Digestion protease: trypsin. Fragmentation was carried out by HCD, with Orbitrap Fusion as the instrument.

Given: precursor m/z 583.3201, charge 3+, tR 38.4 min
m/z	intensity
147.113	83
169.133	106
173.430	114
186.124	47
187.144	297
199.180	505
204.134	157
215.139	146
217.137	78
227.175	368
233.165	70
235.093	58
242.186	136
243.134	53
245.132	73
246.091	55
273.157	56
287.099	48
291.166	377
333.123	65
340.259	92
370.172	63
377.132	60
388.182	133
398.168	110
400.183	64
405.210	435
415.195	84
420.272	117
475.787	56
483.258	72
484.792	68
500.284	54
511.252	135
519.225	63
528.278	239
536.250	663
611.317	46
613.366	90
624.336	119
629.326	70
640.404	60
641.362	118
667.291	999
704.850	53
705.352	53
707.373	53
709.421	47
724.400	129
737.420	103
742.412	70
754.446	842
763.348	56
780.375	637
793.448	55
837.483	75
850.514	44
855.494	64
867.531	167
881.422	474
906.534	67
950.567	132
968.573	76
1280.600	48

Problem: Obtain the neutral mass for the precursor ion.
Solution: Neutral mass: 1746.938 Da; formula: (m/z − 1.00728) × 3.

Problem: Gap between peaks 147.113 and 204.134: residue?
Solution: Here the gap is 57.021, a match for glycine (G) with its residue mass of 57.021.

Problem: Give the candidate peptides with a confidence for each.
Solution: ILLKGDNITLMM[Oxidation]NAGK 99%

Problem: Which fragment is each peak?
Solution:
y1: 147.113
y2-H2O: 186.124
int. IT-CO: 187.144
a2: 199.180
y2: 204.134
int. IT: 215.139
int. LM-CO: 217.137
b2: 227.175
int. LK: 242.186
int. LM: 245.132
int. GDN: 287.099
int. M[Oxidation]NA: 333.123
b3: 340.259
int. GDNI: 400.183
int. KGDN: 415.195
b9-H2O++: 475.787
b9++: 484.792
y5-NH3: 519.225
y5: 536.250
b6: 640.404
y6: 667.291
y13++: 704.850
y13++ isotope: 705.352
b7-NH3: 737.420
b7: 754.446
y7-NH3: 763.348
y7: 780.375
b8: 867.531
y8: 881.422
b9-H2O: 950.567
b9: 968.573
y12: 1280.600

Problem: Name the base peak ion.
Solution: Identity of m/z 667.291: y6 - the last 6 residues (MMNAGK), charge 1+.

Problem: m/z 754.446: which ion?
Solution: The signal at m/z 754.446 corresponds to b7, namely the first 7 residues (ILLKGDN), charge 1+.

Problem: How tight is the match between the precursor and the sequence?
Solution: Calculated m/z 583.3197 implies an error of +0.7 ppm.